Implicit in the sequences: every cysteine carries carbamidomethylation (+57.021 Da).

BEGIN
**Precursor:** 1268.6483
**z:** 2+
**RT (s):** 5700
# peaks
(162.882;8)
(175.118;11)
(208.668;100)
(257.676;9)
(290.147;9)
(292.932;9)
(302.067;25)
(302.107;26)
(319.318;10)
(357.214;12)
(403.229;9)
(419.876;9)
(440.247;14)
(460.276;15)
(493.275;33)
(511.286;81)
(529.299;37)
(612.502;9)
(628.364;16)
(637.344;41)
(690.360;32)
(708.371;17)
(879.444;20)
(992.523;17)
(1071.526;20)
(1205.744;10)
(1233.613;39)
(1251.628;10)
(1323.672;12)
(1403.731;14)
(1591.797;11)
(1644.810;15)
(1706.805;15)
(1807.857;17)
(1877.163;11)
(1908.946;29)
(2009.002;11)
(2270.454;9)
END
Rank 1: SVVATAVTTDTSGIEVDTVTEAELK (0.90)
Mods: none
Calculated monoisotopic mass: 2535.2803 Da
Precursor error: +0.7 ppm
Share of listed intensity explained: 42%
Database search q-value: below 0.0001
Neutral mass: 2535.282 Da
Interpreted peaks:
460.276: y4
690.360: y6
1233.613: y11
1403.731: y13
1591.797: y15
1706.805: y16
1807.857: y17
1908.946: y18
357.214: b4
529.299: b6
628.364: b7
440.247: b5-H2O
511.286: b6-H2O

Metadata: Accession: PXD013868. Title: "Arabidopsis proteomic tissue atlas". Sample organism: Arabidopsis thaliana. Protein digestion was performed with trypsin. Instrument and fragmentation method: Q Exactive HF, HCD.